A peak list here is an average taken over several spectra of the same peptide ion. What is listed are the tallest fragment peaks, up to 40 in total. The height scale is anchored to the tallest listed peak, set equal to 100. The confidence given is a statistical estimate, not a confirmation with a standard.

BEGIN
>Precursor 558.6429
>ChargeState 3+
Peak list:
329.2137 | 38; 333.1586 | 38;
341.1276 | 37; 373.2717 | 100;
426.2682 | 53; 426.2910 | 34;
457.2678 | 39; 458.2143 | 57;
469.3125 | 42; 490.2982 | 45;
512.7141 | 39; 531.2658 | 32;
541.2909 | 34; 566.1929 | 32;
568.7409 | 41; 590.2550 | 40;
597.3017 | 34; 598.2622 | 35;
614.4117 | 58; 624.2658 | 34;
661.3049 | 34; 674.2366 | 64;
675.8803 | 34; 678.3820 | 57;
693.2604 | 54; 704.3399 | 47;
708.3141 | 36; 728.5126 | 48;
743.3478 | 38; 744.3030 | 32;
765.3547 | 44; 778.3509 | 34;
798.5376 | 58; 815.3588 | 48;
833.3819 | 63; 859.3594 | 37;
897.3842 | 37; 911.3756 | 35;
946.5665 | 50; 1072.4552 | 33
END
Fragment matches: 373.27 y3, 614.41 y5, 743.35 b8-H2O, 798.54 y7
Likeliest peptide: AIAM(+15.99)EGATDALIQLIK, 0.60

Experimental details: The sample comes from Zea mays. Peptides were fragmented with CID.